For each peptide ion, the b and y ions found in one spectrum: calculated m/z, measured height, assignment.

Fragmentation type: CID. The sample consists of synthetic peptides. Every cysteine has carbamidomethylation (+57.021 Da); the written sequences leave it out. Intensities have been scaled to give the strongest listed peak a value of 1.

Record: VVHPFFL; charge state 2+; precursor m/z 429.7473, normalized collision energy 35
132.102;0.150 [y1]
199.144;0.020 [b2]
279.170;0.170 [y2]
336.203;0.170 [b3]
364.200;0.180 [b6++]
380.213;0.020 [y6++]
523.292;0.160 [y4]
580.324;0.230 [b5]
660.350;0.050 [y5]
727.393;1.000 [b6]

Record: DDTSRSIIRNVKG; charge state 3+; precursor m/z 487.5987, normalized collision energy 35
204.134;0.049 [y2]
231.061;0.098 [b2]
332.109;0.024 [b3]
343.719;0.012 [y6++]
388.183;0.037 [b7++]
400.261;0.024 [y7++]
417.246;0.037 [y4]
443.777;0.110 [y8++]
444.725;0.037 [b8++]
521.828;0.024 [y9++]
522.775;0.073 [b9++]
565.344;0.134 [y10++]
573.347;0.049 [y5]
575.242;0.037 [b5]
579.797;0.354 [b10++]
615.867;1.000 [y11++]
629.331;0.781 [b11++]
662.274;0.098 [b6]
673.381;0.061 [y12++]
686.431;0.098 [y6]
693.378;0.171 [b12++]
775.358;0.061 [b7]